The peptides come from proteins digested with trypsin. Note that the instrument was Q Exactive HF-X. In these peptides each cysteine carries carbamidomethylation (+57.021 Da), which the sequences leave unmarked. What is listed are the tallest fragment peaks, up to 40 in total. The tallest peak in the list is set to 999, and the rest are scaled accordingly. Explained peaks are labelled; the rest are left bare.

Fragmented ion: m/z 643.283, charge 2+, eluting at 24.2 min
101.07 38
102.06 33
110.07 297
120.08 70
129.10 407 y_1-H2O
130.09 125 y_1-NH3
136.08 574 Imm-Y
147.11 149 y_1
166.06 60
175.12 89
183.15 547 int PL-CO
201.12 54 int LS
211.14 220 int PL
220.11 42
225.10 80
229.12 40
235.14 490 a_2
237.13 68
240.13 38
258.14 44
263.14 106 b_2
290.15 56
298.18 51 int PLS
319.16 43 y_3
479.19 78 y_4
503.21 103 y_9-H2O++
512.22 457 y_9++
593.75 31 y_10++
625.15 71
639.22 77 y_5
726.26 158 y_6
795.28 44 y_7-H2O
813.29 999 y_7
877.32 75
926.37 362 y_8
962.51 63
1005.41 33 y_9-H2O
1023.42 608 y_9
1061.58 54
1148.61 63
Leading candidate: VYPLSSCCGDK
Confidence in the match: secure, 99%
PTMs: only the fixed ones | Calculated monoisotopic mass: 1284.5479 Da | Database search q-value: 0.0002